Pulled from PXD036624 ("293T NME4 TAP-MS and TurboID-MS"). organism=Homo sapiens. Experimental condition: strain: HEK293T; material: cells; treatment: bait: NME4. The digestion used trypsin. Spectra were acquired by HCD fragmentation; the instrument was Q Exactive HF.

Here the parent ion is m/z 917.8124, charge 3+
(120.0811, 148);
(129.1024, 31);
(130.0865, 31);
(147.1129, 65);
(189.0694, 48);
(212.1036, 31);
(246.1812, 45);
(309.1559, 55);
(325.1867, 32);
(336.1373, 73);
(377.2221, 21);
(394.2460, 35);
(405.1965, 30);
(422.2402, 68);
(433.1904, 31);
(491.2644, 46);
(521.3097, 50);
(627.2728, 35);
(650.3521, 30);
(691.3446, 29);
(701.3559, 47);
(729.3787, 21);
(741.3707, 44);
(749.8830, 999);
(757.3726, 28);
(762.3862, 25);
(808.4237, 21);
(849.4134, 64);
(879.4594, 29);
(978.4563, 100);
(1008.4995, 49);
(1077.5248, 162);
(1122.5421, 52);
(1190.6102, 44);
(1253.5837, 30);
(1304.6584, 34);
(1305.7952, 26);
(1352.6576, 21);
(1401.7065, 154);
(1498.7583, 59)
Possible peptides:
1. KISIPVDISDSDMM(ox)LNIINSSITTK: low, 55%
Observed mass: 2750.415 Da
Peak assignments: 129.1024 y(1)-H2O+; 130.0865 y(1)-NH3+; 147.1129 y(1)+; 377.2221 b(7)++; 701.3559 b(13)++; 1401.7065 b(13)+
Another precursor seems to contribute: MGFPPNIVESAAENMVK (2+, m/z 917.45): 189.0694 b(2)+; 246.1812 y(2)+; 336.1373 b(3)+; 433.1904 b(4)+; 491.2644 y(4)+; 691.3446 y(6)+; 757.3726 b(7)+; 762.3862 y(7)+; 849.4134 y(8)+; 978.4563 y(9)+; 1077.5248 y(10)+; 1190.6102 y(11)+; 1304.6584 y(12)+; 1498.7583 y(14)+